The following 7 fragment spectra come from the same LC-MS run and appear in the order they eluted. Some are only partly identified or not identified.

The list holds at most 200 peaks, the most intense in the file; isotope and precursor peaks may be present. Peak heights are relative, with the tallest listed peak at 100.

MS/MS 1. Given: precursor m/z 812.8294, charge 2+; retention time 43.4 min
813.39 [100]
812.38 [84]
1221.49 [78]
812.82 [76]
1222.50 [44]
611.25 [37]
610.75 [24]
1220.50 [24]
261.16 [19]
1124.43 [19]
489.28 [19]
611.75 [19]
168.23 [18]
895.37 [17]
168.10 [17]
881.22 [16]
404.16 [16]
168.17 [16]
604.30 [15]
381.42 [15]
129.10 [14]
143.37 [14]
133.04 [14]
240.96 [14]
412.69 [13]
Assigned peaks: {"489.28": "y4", "604.30": "y5 +N[Deamidated]", "895.37": "y7 +C[Carbamidomethyl]M", "1124.43": "y9 +ND", "1221.49": "y10 +P", "611.25": "y10(2+)", "404.16": "b4", "812.82": "parent(2+)", "133.04": "imm C(cam)", "611.75": "y10(2+)+i", "1222.50": "y10+i"}
Best hit: VSGC[Carbamidomethyl]PNDC[Carbamidomethyl]MN[Deamidated]SVQR
Match confidence: probable, 90%
Backbone bonds with an ion: 5 of 13

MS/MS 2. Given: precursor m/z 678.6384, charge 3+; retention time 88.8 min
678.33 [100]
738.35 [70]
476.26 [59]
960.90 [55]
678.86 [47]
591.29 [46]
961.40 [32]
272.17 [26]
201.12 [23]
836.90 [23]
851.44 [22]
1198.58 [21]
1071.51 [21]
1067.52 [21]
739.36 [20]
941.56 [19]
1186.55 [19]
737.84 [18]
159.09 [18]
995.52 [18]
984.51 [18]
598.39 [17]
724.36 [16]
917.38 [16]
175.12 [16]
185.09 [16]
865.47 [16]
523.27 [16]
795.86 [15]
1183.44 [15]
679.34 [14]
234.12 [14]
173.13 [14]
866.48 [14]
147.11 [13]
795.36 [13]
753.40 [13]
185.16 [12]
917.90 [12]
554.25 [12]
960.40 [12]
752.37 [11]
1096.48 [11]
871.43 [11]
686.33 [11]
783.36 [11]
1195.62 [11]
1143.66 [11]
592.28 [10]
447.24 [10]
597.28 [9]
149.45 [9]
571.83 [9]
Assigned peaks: {"175.12": "y1 +R", "272.17": "y2 +P", "476.26": "y4 +GF", "591.29": "y5 +D", "738.35": "y6 +F", "851.44": "y7 +L", "1071.51": "y9 +GY", "1186.55": "y10 +N[Deamidated]", "737.84": "y12(2+) +C[Carbamidomethyl]K", "795.36": "y13(2+) +D", "917.38": "y15(2+) +ED", "960.90": "y16(2+) +S", "201.12": "b2 +IS", "1183.44": "b10", "173.13": "a2", "739.36": "y6+i", "795.86": "y13(2+)+i", "961.40": "y16(2+)+i"}
Best hit: ISEDDC[Carbamidomethyl]KN[Deamidated]GYLFDGFPR
Match confidence: secure, 98%
Backbone bonds with an ion: 12 of 16

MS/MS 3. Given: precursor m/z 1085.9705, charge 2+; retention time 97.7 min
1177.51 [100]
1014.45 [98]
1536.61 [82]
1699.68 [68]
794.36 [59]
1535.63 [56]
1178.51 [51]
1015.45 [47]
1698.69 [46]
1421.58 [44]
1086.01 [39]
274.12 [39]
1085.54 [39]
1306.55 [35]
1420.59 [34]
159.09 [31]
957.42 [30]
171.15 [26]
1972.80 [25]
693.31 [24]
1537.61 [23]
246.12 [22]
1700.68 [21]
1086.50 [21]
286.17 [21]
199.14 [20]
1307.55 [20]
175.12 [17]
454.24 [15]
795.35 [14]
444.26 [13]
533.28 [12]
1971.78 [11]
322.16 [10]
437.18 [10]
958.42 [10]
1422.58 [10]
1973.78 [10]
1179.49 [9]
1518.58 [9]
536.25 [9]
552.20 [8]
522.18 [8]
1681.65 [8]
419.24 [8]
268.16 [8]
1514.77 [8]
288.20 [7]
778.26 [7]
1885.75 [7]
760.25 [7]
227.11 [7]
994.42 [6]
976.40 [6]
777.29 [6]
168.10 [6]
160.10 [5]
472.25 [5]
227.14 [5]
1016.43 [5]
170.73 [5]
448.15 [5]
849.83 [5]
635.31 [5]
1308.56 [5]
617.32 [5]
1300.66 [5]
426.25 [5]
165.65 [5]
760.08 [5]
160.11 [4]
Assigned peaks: {"175.12": "y1 +R", "288.20": "y2 +L", "419.24": "y3 +M", "533.28": "y4 +N", "693.31": "y5 +C[Carbamidomethyl]", "794.36": "y6 +T", "957.42": "y7 +Y", "1014.45": "y8 +G", "1177.51": "y9 +Y", "1306.55": "y10 +E", "1420.59": "y11 +N", "1535.63": "y12 +D", "1698.69": "y13 +Y", "849.83": "y13(2+)", "1971.78": "y15 +SW", "199.14": "b2 +VV", "286.17": "b3 +S", "472.25": "b4 +W", "635.31": "b5 +Y", "1518.58": "y12-NH3", "1681.65": "y13-NH3", "268.16": "b3-H2O", "454.24": "b4-H2O", "617.32": "b5-H2O", "976.40": "b8-NH3", "171.15": "a2", "444.26": "a4", "246.12": "int. SW-CO", "274.12": "int. SW", "437.18": "int. SWY", "522.18": "int. YDNE", "536.25": "int. VSWY", "552.20": "int. SWYD", "159.09": "imm W", "160.10": "imm W+i", "1015.45": "y8+i", "1178.51": "y9+i", "1307.55": "y10+i", "1308.56": "y10+2i", "1699.68": "y13+i", "1700.68": "y13+2i"}
Best hit: VVSWYDNEYGYTC[Carbamidomethyl]NMLR selected as M+1
Match confidence: uncertain, 45%
Next best: VVSWYDN[Deamidated]EYGYTC[Carbamidomethyl]NMLR (uncertain, 40%)
The extra dalton could be deamidation or an isotope peak.

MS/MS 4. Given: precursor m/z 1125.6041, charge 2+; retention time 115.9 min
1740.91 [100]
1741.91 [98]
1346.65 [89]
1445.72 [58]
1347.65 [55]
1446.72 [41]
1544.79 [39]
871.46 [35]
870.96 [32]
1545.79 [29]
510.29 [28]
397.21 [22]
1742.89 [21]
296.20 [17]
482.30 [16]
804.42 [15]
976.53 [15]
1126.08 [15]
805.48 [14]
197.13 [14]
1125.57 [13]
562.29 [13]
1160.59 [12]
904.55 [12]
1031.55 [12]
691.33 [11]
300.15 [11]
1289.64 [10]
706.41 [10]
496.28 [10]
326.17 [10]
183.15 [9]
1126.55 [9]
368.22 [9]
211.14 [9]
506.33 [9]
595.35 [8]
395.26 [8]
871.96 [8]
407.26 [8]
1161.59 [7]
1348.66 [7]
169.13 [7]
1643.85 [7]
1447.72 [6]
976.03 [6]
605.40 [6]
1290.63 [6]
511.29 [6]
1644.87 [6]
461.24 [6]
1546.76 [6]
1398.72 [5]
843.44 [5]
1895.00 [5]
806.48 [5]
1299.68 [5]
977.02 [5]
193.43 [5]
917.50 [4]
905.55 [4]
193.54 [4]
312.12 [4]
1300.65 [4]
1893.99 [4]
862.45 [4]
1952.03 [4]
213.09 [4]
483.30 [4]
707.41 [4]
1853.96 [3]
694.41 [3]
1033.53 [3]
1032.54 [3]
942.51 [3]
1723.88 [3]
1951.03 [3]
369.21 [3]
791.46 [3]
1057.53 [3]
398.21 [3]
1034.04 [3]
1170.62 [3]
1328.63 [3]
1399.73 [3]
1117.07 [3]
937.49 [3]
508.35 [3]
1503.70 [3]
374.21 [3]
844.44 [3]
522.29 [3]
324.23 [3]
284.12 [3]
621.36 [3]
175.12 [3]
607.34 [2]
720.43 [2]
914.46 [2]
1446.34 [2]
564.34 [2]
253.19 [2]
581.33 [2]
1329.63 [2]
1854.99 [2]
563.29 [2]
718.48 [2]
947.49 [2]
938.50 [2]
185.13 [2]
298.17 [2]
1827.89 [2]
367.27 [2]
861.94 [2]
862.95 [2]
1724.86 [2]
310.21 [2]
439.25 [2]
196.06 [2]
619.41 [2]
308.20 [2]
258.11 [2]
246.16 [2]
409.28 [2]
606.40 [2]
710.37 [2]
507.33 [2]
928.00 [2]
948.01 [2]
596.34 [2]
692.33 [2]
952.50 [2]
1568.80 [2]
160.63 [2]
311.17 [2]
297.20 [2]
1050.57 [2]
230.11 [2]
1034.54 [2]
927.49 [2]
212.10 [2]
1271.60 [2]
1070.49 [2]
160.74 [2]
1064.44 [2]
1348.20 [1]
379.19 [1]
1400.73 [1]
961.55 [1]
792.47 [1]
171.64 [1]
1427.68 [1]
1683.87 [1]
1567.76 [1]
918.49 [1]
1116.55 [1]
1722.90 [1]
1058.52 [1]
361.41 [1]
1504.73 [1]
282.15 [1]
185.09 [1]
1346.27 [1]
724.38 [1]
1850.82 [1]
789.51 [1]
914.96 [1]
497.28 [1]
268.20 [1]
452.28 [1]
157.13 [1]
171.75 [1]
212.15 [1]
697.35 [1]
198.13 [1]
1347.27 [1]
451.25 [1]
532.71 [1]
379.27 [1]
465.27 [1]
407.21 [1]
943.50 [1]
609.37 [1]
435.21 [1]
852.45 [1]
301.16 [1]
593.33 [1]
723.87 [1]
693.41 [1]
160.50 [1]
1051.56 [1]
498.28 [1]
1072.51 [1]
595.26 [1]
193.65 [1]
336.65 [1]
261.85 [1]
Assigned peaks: {"843.44": "y7", "942.51": "y8 +V", "1057.53": "y9 +D", "1170.62": "y10 +I", "1398.72": "y12 +VE", "1683.87": "y15 +DAV", "1893.99": "y17 +PI", "947.49": "y17(2+)", "258.11": "b3 +EAG", "852.45": "b9", "230.11": "a3", "1117.07": "parent-NH3(2+)", "844.44": "y7+i", "943.50": "y8+i", "1399.73": "y12+i", "1400.73": "y12+2i", "1895.00": "y17+i"}
Best hit: EAGVPIDAVVEIDVPDEEIIK
Match confidence: uncertain, 45%

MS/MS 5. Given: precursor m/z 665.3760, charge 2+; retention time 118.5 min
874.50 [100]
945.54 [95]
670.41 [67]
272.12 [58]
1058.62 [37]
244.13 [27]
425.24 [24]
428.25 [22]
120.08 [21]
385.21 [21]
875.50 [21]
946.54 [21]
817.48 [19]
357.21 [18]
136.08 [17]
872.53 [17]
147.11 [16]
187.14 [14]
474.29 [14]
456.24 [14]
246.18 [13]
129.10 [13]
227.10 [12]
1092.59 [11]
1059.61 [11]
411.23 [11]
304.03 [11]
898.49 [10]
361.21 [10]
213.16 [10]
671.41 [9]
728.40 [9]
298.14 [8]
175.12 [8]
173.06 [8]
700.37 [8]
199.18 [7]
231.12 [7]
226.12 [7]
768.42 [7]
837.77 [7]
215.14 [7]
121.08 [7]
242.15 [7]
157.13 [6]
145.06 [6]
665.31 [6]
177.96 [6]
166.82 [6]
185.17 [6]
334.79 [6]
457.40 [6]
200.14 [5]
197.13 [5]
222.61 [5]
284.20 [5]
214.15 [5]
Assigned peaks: {"147.11": "y1 +K", "246.18": "y2 +V", "474.29": "y4 +LD", "670.41": "y6 +PV", "817.48": "y7 +F", "874.50": "y8 +G", "945.54": "y9 +A", "1058.62": "y10 +L", "173.06": "b2 +N[Deamidated]G", "272.12": "b3 +V", "385.21": "b4 +L", "456.24": "b5 +A", "129.10": "y1-H2O", "145.06": "a2", "244.13": "a3", "357.21": "a4", "428.25": "a5", "185.17": "int. VL-CO", "197.13": "int. PV", "213.16": "int. VL", "242.15": "int. LAG", "284.20": "int. VLA", "425.24": "int. PVLD", "120.08": "imm F", "875.50": "y8+i", "946.54": "y9+i"}
Best hit: N[Deamidated]GVLAGFPVLDVK
Match confidence: secure, 98%
Backbone bonds with an ion: 9 of 12

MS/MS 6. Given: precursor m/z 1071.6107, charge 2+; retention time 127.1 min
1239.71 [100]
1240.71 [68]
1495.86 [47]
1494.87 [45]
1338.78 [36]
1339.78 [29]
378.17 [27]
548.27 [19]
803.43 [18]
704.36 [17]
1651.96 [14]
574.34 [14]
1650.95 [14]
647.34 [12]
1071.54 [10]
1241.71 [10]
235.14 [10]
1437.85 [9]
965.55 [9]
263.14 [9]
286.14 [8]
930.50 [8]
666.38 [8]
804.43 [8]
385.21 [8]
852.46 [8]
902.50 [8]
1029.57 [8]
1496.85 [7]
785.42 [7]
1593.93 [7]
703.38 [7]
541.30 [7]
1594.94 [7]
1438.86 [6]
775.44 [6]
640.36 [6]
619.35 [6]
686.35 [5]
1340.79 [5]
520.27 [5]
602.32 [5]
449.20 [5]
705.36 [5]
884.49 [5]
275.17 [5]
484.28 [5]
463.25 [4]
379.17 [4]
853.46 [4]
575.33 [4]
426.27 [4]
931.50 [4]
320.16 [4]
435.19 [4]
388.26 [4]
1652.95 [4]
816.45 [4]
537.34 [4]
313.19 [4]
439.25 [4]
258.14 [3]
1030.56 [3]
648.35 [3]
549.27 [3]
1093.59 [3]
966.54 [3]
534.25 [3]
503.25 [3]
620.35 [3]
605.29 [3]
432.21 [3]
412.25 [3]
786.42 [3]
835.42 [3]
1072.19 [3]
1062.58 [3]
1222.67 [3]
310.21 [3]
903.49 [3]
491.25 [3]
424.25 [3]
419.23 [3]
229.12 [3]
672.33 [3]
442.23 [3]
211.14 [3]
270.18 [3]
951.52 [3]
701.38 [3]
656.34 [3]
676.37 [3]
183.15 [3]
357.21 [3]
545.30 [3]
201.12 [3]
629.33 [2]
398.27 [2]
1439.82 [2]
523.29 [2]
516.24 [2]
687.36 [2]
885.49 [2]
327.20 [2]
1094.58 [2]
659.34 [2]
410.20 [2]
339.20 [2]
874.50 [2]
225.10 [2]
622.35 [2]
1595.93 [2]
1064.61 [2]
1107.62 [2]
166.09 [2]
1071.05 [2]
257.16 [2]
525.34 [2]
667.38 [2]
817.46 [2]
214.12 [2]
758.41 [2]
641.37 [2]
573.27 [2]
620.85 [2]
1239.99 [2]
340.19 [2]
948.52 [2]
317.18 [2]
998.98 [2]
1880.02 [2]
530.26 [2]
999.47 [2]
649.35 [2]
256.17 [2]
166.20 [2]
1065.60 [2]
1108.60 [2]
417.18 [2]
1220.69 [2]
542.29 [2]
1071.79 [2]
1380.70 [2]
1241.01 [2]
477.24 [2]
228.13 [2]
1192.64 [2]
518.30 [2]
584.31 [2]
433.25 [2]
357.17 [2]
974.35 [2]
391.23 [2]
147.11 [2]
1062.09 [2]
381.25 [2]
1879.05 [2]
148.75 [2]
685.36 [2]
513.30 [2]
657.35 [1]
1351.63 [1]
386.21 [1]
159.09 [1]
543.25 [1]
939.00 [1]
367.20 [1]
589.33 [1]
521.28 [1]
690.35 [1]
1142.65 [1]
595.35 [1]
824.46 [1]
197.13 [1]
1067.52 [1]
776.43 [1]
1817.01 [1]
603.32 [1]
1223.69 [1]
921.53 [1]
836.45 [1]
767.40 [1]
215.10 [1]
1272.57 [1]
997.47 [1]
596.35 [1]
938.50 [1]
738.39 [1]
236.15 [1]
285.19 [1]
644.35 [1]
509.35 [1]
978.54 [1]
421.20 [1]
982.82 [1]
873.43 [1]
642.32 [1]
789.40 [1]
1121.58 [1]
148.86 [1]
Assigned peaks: {"147.11": "y1 +K", "275.17": "y2 +Q", "388.26": "y3 +I", "574.34": "y4 +W", "703.38": "y5 +E", "816.45": "y6 +L", "930.50": "y7 +N", "1029.57": "y8 +V", "1142.65": "y9 +I", "1239.71": "y10 +P", "1338.78": "y11 +V", "1437.85": "y12 +V", "1494.87": "y13 +G", "1593.93": "y14 +V", "1650.95": "y15 +G", "263.14": "b2 +YV", "378.17": "b3 +D", "491.25": "b4 +L", "548.27": "b5 +G", "647.34": "b6 +V", "704.36": "b7 +G", "803.43": "b8 +V", "902.50": "b9 +V", "257.16": "y2-H2O", "258.14": "y2-NH3", "685.36": "y5-H2O", "1222.67": "y10-NH3", "530.26": "b5-H2O", "629.33": "b6-H2O", "686.35": "b7-H2O", "785.42": "b8-H2O", "884.49": "b9-H2O", "235.14": "a2", "463.25": "a4", "619.35": "a6", "676.37": "a7", "775.44": "a8", "874.50": "a9", "1062.09": "parent-H2O(2+)", "183.15": "int. PI-CO", "197.13": "int. VP", "201.12": "int. DL-CO", "211.14": "int. PI", "214.12": "int. VN", "215.10": "int. VD", "228.13": "int. NL", "229.12": "int. DL", "256.17": "int. VGV", "270.18": "int. LGV", "286.14": "int. DLG", "310.21": "int. VPI", "313.19": "int. GVGV", "327.20": "int. IVN", "385.21": "int. VDLG", "424.25": "int. PIVN", "537.34": "int. PIVNL", "542.29": "int. LEWI", "543.25": "int. NLEW", "666.38": "int. PIVNLE", "159.09": "imm W", "236.15": "a2+i", "379.17": "b3+i", "549.27": "b5+i", "620.35": "a6+i", "648.35": "b6+i", "649.35": "b6+2i", "667.38": "int. PIVNLE+i", "687.36": "b7-H2O+i", "804.43": "b8+i", "817.46": "y6+i", "885.49": "b9-H2O+i", "931.50": "y7+i", "1240.71": "y10+i", "1241.71": "y10+2i", "1339.78": "y11+i", "1340.79": "y11+2i", "1438.86": "y12+i", "1495.86": "y13+i", "1496.85": "y13+2i", "1594.94": "y14+i", "1651.96": "y15+i"}
Best hit: YVDLGVGVVPIVNLEWIQK selected as M+1
Match confidence: secure, 99%
Backbone bonds with an ion: 17 of 18

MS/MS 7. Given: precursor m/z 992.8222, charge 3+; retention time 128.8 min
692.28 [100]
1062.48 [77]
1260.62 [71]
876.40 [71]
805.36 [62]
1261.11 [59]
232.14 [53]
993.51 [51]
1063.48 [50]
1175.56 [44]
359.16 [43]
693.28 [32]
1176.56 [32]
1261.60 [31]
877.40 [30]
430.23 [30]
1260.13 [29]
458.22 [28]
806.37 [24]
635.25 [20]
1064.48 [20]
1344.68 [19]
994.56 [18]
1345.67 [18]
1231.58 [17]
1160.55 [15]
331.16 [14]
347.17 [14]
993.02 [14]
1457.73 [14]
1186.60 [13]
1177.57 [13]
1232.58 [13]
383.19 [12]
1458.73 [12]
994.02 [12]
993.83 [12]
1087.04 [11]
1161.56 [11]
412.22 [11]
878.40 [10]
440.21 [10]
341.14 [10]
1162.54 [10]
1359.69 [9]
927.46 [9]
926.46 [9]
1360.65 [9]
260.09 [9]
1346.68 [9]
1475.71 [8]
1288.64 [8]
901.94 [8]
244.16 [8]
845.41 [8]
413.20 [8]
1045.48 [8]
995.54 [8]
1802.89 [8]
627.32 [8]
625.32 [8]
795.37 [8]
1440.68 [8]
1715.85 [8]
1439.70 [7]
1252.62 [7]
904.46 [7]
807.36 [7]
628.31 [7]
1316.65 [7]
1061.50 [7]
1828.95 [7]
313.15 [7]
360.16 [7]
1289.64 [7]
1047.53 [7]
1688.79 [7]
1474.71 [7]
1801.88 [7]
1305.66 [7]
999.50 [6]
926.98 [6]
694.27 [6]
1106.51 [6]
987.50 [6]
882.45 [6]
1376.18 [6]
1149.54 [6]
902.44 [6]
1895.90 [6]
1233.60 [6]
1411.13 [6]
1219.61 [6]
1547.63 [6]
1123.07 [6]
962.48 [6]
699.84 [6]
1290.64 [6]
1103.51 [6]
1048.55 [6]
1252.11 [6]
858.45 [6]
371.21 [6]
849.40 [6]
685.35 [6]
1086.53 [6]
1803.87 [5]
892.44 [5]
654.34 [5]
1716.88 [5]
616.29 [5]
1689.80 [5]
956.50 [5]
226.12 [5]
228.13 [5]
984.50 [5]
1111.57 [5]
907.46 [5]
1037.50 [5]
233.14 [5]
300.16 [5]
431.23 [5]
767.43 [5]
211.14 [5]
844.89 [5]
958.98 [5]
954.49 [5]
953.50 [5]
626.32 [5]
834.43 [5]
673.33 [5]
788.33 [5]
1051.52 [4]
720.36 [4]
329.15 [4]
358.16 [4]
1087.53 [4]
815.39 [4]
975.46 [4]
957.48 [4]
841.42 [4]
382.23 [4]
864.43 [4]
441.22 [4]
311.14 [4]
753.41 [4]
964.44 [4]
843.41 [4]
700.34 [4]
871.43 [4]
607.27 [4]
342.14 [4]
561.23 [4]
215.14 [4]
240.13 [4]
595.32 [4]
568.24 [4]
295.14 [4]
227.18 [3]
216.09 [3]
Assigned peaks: {"232.14": "y2 +GR", "347.17": "y3 +N[Deamidated]", "635.25": "y5 +C[Carbamidomethyl]Q", "692.28": "y6 +G", "805.36": "y7 +L", "876.40": "y8 +A", "1062.48": "y9 +W", "1175.56": "y10 +L", "1288.64": "y11 +I", "1359.69": "y12 +A", "1474.71": "y13 +D", "1260.13": "y22(2+)", "359.16": "b4", "458.22": "b5 +V", "654.34": "b7 +PV", "953.50": "b10 +ADL", "1688.79": "b16", "844.89": "b16(2+)", "1801.88": "b17 +I", "1086.53": "b20(2+) +LWA", "329.15": "y3-H2O", "788.33": "y7-NH3", "226.12": "b3-H2O", "341.14": "b4-H2O", "440.21": "b5-H2O", "892.44": "b17-H2O(2+)", "331.16": "a4", "430.23": "a5", "227.18": "int. IL", "260.09": "int. GSD", "358.16": "int. DLE", "371.21": "int. LWA", "383.19": "int. PVAD", "625.32": "int. PVADLE", "233.14": "y2+i", "342.14": "b4-H2O+i", "360.16": "b4+i", "431.23": "a5+i", "441.22": "b5-H2O+i", "693.28": "y6+i", "694.27": "y6+2i", "806.37": "y7+i", "877.40": "y8+i", "878.40": "y8+2i", "1063.48": "y9+i", "1064.48": "y9+2i", "1087.04": "b20(2+)+i", "1176.56": "y10+i", "1177.57": "y10+2i", "1289.64": "y11+i", "1290.64": "y11+2i", "1475.71": "y13+i", "1689.80": "b16+i", "1802.89": "b17+i"}
Best hit: VGSDVPVADLEKEYDAILWALGC[Carbamidomethyl]QN[Deamidated]GR
Match confidence: secure, 99%
Backbone bonds with an ion: 15 of 26

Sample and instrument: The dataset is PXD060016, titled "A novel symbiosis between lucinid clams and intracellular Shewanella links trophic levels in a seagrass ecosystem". Experimental condition: organism: Loripes orbiculatus with symbionts (Candidatus Thiodiazotropha taylori, Shewanella sp.); material: gill tissue; setting: intertidal seagrass sediment. The proteins underwent trypsin digestion. Spectra were recorded on Q Exactive HF using HCD fragmentation.